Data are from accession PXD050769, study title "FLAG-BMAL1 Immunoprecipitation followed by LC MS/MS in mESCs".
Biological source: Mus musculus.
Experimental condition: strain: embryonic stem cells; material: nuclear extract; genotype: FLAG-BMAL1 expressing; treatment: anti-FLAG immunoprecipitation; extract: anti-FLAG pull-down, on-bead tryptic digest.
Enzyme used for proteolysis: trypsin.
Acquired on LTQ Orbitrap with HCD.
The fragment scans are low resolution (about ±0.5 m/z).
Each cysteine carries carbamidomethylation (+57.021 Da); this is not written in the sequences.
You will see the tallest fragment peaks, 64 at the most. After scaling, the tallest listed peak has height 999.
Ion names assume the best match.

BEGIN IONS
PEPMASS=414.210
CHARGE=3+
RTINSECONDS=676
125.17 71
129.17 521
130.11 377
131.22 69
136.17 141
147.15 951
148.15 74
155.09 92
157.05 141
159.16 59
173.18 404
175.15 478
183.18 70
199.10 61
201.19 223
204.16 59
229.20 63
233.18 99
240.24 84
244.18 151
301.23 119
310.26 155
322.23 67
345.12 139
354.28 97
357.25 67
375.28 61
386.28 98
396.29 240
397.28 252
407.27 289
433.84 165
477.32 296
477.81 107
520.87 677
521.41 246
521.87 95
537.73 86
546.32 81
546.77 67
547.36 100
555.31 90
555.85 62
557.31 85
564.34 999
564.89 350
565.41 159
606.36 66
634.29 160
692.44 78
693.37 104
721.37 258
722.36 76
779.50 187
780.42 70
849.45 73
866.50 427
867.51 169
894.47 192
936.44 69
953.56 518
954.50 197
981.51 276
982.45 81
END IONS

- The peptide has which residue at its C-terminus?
  K (lysine).

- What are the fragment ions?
  129.17 [y1-H2O+]; 136.17 [imm Y]; 147.15 [y1+]; 173.18 [a2+]; 183.18 [b2-H2O+]; 201.19 [b2+]; 204.16 [y3++]; 310.26 [y2+]; 357.25 [b4-H2O+]; 375.28 [b4+]; 407.27 [y3+]; 433.84 [y7++]; 477.32 [y8++]; 520.87 [y9++]; 555.31 [y10-H2O++]; 564.34 [y10++]; 692.44 [y5+]; 779.50 [y6+]; 780.42 [y6+ 13C]; 849.45 [y7-NH3+]; 866.50 [y7+]; 867.51 [y7+ 13C]; 953.56 [y8+]; 954.50 [y8+ 13C]

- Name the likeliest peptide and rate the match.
  LSSSSSREPYK
Conf.: 0.99